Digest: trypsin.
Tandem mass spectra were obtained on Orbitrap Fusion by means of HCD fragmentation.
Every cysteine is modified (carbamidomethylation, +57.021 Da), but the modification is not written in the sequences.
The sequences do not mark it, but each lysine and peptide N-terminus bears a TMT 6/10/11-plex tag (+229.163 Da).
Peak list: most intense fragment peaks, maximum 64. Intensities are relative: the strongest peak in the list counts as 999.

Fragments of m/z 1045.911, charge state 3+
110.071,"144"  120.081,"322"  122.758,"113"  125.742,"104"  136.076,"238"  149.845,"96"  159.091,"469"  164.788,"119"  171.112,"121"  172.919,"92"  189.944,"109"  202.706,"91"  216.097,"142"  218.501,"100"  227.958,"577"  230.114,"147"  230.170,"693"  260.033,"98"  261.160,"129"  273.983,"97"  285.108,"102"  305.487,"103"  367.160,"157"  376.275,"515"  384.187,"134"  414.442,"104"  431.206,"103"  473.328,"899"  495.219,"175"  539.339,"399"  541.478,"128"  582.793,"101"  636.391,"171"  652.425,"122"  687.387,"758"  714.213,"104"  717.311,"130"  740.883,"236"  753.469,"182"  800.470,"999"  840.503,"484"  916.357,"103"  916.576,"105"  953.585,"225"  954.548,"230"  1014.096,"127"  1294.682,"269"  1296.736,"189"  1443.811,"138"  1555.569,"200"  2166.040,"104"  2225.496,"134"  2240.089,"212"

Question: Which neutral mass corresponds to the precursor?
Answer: 3134.711 Da. Working: subtract the proton mass 1.00728 from the m/z, then multiply by 3.

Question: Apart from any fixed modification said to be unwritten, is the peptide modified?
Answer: No modification to report.

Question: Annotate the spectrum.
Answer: {"800.470": "b5", "687.387": "b4", "230.170": "intact tag", "376.275": "y1", "840.503": "y5", "159.091": "W immonium", "539.339": "y2", "120.081": "F immonium", "1294.682": "b10", "136.076": "Y immonium", "954.548": "b7", "953.585": "y6", "1296.736": "y9", "753.469": "y4", "495.219": "int. PGPDQ", "367.160": "int. PGPD", "230.114": "int. TQ", "216.097": "int. NT", "1443.811": "y10", "261.160": "int. IF", "652.425": "y3"}

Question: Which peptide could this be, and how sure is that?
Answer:
  TIQDLPGPDQWVIFNTQLSTLYK	99%

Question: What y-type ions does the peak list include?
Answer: y1, y2, y3, y4, y5, y6, y9 and y10.

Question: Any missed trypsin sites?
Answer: No missed sites.

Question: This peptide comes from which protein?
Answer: Aminopeptidase (Q6IDH1), residues 572 to 594; the same sequence is also encoded elsewhere (other genes: 1).